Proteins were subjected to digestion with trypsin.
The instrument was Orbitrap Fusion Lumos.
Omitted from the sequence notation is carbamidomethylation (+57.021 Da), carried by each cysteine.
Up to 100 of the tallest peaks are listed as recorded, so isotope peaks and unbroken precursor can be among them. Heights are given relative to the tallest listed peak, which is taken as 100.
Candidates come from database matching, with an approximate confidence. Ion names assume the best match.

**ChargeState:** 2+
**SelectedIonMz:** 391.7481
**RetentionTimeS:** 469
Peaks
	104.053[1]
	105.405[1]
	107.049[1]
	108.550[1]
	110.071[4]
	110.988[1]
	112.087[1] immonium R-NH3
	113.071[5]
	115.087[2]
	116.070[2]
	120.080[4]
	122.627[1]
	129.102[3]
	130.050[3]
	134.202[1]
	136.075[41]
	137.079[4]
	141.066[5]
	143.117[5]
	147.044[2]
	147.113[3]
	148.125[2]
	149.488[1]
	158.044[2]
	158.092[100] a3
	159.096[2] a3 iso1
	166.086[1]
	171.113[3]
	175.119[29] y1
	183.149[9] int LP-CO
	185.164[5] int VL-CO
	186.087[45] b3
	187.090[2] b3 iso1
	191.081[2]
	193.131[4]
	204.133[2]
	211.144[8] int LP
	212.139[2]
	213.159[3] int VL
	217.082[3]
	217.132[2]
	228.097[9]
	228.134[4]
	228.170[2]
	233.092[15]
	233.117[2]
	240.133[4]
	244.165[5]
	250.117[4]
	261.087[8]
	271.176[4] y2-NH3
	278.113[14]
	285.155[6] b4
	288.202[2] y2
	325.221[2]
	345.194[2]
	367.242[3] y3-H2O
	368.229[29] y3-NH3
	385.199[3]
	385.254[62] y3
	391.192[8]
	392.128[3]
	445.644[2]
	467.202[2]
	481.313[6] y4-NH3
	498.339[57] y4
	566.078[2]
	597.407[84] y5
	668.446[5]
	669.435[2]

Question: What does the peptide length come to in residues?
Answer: The peptide has 8 residues.

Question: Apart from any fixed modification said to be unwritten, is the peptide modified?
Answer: None.

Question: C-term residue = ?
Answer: R, arginine.

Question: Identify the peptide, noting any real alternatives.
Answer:
  AGGVLPLR (very strong)

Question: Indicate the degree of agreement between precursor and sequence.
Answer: Calculated m/z: 391.7478; error: +0.8 ppm.

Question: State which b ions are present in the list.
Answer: b3 and b4.

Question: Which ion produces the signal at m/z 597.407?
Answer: The annotation at m/z 597.407 is y5, which stands for the last 5 residues (VLPLR), charge 1+.